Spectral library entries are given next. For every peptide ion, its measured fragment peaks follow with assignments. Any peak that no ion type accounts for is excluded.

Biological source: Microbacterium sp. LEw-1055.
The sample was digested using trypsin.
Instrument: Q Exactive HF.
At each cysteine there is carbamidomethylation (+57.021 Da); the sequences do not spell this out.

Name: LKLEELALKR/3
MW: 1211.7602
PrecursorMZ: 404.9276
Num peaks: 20
84.081 61 imm(K-NH3)
86.097 100 imm(L/I)
102.055 8 imm(E)
112.087 2 imm(R-NH3)
158.093 3 y1-NH3
175.119 28 y1
215.139 23 int LE-CO
242.186 3 b2
243.135 14 int LE
259.091 3 int EE
286.188 2 y2-NH3
303.213 10 y2
354.168 2 int LEE-H2O
372.177 5 int LEE
416.298 12 y3
487.335 16 y4
600.417 11 y5
729.463 14 y6
858.510 10 y7
971.592 2 y8
How sure: 98%

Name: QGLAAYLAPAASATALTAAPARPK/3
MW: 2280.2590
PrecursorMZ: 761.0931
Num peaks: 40
158.092 18 a2
159.076 10 int AS
168.077 20 b2-H2O
169.061 11 b2-NH3
169.097 62 int AP
185.129 11 int LA
186.087 56 b2
187.144 9 int LT-CO
197.129 10 int LT-H2O
215.139 12 int LT
235.107 18 int AY
240.134 72 int APA
242.148 15 int GLA
249.158 18 int YL-CO
271.176 11 a3
277.155 15 int YL
282.144 100 b3-NH3
299.170 98 b3
306.144 14 int AAY
311.171 10 int APAA
327.164 11 int PAAS
348.192 30 int AYL
352.196 14 b4-H2O
353.181 92 b4-NH3
370.205 17 b4
398.206 11 int PAASA
424.218 53 b5-NH3
568.359 95 y5
587.288 13 b6-NH3
639.393 62 y6
710.431 65 y7
770.419 35 b8-H2O
788.431 19 b8
811.478 95 y8
924.563 73 y9
995.593 37 y10
1096.630 41 y11
1254.719 32 y13
1325.750 12 y14
1493.832 49 y16
How sure: 99%

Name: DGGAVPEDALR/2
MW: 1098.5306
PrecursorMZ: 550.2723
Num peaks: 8
86.097 29 imm(L/I)
173.055 14 b2
175.119 36 y1
230.077 100 b3
273.120 13 a4
301.114 62 b4
359.240 14 y3
700.360 95 y6
How sure: 99%